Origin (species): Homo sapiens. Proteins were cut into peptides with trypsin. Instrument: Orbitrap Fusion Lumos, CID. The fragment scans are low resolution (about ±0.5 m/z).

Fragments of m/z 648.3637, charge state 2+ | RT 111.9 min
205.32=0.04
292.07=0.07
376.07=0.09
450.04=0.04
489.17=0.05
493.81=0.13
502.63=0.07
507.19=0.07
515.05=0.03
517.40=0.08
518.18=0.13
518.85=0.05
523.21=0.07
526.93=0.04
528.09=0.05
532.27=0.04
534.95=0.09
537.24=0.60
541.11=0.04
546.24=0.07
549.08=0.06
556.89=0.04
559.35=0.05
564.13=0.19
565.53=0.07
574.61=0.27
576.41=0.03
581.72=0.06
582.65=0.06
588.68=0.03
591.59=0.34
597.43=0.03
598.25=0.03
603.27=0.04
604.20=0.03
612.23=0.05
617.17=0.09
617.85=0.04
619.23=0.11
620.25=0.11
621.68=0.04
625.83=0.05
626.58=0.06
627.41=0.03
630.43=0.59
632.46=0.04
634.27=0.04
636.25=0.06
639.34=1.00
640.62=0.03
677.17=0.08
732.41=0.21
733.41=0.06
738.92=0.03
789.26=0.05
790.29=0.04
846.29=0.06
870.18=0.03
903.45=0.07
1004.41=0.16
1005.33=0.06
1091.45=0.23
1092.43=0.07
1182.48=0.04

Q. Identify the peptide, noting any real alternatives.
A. (+229.16)-IYILGGGTSW
Probability correct: 99%

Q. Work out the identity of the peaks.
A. prec-18^2+ = 639.34, a3 = 591.59, b9 = 1091.45, b4 = 732.41, y6 = 564.13, b8 = 1004.41, b3 = 619.23, y3-17 = 376.07, y7 = 677.17, b7 = 903.45, y2 = 292.07, b9 isotope = 1092.43, y5 = 507.19, b8 isotope = 1005.33, b6 = 846.29, b4 isotope = 733.41, b5 = 789.26, y4 = 450.04

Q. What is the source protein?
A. Kelch domain-containing protein 10 (KLHDC10, Q6PID8), residues 272 to 281.

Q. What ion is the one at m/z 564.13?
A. The ion y6 gives the peak at m/z 564.13; it corresponds to the last 6 residues (GGGTSW), charge 1+.

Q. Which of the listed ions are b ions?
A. b3, b4, b5, b6, b7, b8 and b9.

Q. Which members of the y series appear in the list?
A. y2, y4, y5, y6 and y7.